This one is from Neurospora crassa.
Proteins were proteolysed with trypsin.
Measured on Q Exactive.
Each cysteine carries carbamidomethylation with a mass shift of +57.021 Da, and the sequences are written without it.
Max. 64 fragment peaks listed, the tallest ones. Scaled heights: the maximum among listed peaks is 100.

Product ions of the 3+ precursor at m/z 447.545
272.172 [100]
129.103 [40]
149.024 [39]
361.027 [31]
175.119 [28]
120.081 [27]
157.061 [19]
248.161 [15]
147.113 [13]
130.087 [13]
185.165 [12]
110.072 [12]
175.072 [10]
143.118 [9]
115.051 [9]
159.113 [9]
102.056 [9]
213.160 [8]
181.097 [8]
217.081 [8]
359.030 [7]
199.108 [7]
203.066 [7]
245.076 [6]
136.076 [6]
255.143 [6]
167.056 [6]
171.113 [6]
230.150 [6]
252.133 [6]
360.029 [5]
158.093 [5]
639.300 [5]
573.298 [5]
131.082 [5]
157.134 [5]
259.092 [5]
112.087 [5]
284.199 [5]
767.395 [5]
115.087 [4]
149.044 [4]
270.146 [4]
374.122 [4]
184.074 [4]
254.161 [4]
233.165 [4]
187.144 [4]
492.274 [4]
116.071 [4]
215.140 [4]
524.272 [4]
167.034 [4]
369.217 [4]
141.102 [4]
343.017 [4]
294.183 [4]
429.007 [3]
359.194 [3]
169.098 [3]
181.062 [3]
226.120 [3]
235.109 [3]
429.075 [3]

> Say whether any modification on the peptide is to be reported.
None to report.

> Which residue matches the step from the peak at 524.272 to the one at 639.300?
The gap is 115.028, which matches aspartate (D), residue mass 115.027.

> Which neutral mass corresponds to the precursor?
1339.613 Da, i.e. (m/z − 1.00728) × 3.

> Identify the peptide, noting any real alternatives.
SDEEIKDFETK
Match confidence: 0.99
Alternatives: none found

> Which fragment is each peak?
147.11 y1
248.16 y2
524.27 y4
639.30 y5
767.40 y6
203.07 b2
129.10 y1-H2O
130.09 y1-NH3
230.15 y2-H2O
116.07 y2-NH3^2+
359.19 y3-H2O
175.07 a2
102.06 immonium E
120.08 immonium F

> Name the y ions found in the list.
y1, y2, y4, y5 and y6.

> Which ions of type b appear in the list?
b2.

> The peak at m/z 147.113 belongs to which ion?
m/z: 147.113 | Ion: y1 | Description: the last residue (K), charge 1+